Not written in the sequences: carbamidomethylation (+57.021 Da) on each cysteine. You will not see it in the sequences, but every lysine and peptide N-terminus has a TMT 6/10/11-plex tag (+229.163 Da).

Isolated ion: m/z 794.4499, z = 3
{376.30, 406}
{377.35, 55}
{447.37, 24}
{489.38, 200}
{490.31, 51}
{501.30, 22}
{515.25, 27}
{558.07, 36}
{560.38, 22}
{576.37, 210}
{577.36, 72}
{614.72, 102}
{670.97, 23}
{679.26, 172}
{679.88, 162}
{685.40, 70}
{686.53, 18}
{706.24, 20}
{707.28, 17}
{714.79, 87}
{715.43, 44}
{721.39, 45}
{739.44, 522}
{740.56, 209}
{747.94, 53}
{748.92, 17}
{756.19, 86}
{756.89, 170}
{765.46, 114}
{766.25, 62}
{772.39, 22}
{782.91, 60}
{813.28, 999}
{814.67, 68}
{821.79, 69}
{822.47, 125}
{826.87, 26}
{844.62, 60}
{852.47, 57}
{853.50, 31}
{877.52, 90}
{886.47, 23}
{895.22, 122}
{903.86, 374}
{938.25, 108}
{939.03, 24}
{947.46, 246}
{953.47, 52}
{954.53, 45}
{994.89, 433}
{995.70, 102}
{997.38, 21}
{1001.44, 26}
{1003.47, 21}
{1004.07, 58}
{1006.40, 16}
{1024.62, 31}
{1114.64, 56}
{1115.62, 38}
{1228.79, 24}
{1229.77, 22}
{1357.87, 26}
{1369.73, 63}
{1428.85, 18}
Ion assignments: 376.30 y1; 489.38 y2; 576.37 y3; 739.44 y4; 852.47 y5; 953.47 y6; 1024.62 y7; 515.25 b3; 685.40 b5; 772.39 b6; 886.47 b7; 1001.44 b8; 1114.64 b9; 558.07 b9²⁺; 1228.79 b10; 614.72 b10²⁺; 679.26 b11²⁺; 1428.85 b12; 714.79 b12²⁺; 765.46 b13²⁺; 903.86 b15²⁺; 947.46 b16²⁺; 1003.47 b17²⁺; 721.39 y4-H2O; 813.28 b14-H2O²⁺; 938.25 b16-H2O²⁺; 994.89 b17-H2O²⁺; 756.89 b13-H2O²⁺ or b13-NH3²⁺; 377.35 y1 13C; 490.31 y2 13C; 686.53 b5 13C; 740.56 y4 13C; 853.50 y5 13C; 1115.62 b9 13C; 1229.77 b10 13C
Sequences that fit:
  ATIVASNDLNEATIYSLK [99%]
PTMs: only the fixed ones | Elemental formula: C100[13C]8H179N23[15N]2O34 | Share of listed intensity explained: 76% | Cleavages seen: 14 of 17 | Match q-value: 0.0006 | Source protein: Nicotinate phosphoribosyltransferase (PAPYR_260, A0ABQ8UV92) | Residues: 343-360 | Species: Paratrimastix pyriformis | Precursor neutral mass: 2380.328 Da | Stretches of unproven order: A1-I3, V4-A5

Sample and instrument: The sample was sourced from Paratrimastix pyriformis. The sample: material: cells; tmt channels: differential centrifugation subcellular fractions (LOPIT). Proteolytic enzyme: trypsin. MS instrument: Orbitrap Fusion | fragmentation: CID. Fragment tolerance: 0.5 m/z.